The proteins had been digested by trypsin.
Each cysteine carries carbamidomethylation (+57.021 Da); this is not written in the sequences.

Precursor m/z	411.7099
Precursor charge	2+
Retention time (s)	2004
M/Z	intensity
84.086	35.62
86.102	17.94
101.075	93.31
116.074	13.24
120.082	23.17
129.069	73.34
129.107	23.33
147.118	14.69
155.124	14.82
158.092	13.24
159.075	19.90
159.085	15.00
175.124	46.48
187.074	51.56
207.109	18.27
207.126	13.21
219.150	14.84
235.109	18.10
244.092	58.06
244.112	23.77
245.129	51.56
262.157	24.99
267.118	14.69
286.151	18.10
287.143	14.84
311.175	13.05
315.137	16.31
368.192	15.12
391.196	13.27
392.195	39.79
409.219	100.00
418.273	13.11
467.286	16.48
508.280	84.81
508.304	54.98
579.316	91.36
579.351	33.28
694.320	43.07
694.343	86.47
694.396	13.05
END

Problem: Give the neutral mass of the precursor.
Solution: 821.405 Da, where the mass equals 2 times (m/z − 1.00728).

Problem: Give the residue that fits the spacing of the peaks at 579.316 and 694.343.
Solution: The observed gap, 115.027, agrees with the residue mass of aspartate (D), 115.027.

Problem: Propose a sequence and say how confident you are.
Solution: GADAVFSR
Match probability: 0.98

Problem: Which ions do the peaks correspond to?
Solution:
mz,ion
120.08,imm(F)
158.09,y1-NH3
244.09,b3
409.22,y3
508.28,y4
579.32,y5
694.34,y6

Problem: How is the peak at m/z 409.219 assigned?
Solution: Assignment for m/z 409.219: y3, i.e. the last 3 residues (FSR), charge 1+.

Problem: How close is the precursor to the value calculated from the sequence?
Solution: m/z (calc) = 411.7089; error = +2.5 ppm.

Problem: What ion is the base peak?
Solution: Peak at m/z 409.219, assigned y3: the last 3 residues (FSR), charge 1+.

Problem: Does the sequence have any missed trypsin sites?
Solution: Zero missed sites.